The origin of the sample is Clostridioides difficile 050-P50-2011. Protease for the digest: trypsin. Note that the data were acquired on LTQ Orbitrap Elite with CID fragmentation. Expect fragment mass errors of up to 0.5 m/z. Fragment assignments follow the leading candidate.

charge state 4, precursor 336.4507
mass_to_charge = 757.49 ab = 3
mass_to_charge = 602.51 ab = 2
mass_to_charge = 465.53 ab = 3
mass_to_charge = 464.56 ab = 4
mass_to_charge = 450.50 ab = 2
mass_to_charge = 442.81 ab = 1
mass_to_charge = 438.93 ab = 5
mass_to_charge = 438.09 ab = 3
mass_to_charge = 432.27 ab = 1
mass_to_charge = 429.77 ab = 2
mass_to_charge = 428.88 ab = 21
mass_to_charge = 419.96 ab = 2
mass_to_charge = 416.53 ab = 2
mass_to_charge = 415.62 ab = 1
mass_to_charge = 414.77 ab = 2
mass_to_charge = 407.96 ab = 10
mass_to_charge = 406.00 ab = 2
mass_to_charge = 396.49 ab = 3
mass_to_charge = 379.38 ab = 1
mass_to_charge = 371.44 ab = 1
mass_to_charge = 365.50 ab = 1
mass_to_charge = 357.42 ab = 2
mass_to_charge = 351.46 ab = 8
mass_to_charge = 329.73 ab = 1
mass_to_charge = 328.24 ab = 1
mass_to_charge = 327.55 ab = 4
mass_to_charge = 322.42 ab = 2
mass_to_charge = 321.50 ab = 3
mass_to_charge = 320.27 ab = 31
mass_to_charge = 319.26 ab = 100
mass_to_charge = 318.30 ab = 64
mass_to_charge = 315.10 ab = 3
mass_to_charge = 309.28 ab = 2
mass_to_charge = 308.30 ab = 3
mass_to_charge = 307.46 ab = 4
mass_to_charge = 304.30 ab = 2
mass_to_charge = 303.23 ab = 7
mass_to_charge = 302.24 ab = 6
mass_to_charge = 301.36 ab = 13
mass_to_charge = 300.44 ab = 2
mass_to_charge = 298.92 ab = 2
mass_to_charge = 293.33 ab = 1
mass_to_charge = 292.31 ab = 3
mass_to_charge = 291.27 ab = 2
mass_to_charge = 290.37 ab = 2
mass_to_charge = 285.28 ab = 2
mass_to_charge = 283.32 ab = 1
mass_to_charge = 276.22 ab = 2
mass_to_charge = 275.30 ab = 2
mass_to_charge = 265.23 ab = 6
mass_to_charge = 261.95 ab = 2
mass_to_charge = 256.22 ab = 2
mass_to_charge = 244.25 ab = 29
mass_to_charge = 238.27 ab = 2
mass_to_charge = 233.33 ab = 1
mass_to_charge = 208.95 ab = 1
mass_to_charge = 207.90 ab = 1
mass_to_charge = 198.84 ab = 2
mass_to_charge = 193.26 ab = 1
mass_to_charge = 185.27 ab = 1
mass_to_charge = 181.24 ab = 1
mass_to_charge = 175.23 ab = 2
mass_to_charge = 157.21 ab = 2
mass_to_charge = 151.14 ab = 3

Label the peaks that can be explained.
- y1+, 175.23
- y2+, 303.23
- y4++, 244.25
- y5+, 602.51
- y5++, 301.36
- y6++, 351.46
- y7++, 407.96
- b4++, 265.23
- b7++, 428.88
- y1-H2O+, 157.21

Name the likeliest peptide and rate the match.
RKEDLVDALKR
Probability correct: 99%